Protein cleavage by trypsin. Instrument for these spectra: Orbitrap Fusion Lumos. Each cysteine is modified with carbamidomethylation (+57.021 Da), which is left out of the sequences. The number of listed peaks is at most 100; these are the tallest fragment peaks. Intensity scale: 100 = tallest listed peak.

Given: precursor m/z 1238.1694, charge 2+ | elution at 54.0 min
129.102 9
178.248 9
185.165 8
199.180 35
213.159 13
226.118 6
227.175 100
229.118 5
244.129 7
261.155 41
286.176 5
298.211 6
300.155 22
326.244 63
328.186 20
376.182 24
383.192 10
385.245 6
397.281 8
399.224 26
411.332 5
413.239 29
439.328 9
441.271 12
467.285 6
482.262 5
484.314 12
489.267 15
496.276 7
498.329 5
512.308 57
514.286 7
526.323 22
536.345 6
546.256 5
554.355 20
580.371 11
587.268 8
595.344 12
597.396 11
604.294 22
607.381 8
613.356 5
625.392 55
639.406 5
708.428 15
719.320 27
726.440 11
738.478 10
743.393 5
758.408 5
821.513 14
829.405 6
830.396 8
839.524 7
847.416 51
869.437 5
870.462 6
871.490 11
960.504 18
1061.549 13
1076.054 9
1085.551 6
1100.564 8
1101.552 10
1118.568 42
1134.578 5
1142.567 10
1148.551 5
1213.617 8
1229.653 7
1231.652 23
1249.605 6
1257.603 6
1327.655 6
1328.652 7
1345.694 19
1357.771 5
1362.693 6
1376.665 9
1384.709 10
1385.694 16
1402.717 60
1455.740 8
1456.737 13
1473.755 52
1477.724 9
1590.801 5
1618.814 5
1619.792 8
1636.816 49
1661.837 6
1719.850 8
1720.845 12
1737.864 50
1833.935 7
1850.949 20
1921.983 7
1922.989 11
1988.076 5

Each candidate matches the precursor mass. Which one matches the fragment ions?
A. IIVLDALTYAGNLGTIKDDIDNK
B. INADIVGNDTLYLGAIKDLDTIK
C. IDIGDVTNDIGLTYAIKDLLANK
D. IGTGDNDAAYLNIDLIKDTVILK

Best fit: A

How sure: 99%
Interpreted peaks:
227.175 → b2
326.244 → b3
1402.717 → y13
625.392 → b6
1473.755 → y14
847.416 → y7
1737.864 → y16
1636.816 → y15
1118.568 → y10
261.155 → y2
199.180 → a2
413.239 → internal-LDAL
719.320 → y6
399.224 → internal-VLDA
376.182 → y3
1231.652 → y11
300.155 → internal-LDA
604.294 → y5
328.186 → internal-VLD
1850.949 → y17
554.355 → b5
1345.694 → y12
960.504 → y8
1385.694 → y13-NH3
489.267 → y4
821.513 → b8-H2O
1061.549 → y9
213.159 → internal-IV
1456.737 → y14-NH3
441.271 → internal-IVLD
1720.845 → y16-NH3
597.396 → a6
1922.989 → y18 13C
738.478 → b7
1384.709 → y13-H2O
1101.552 → y10-NH3
129.102 → y1-H2O
439.328 → b4
1100.564 → y10-H2O
1619.792 → y15-NH3
1719.850 → y16-H2O
185.165 → internal-IV-CO
607.381 → b6-H2O
587.268 → y5-NH3
830.396 → y7-NH3
1455.740 → y14-H2O
244.129 → y2-NH3
1921.983 → y18
839.524 → b8
1833.935 → y17-NH3
1229.653 → prec-NH3++
536.345 → b5-H2O
829.405 → y7-H2O
385.245 → internal-LGTI
286.176 → internal-ALT
1618.814 → y15-H2O
1357.771 → b13
411.332 → a4
869.437 → y16++
229.118 → internal-LD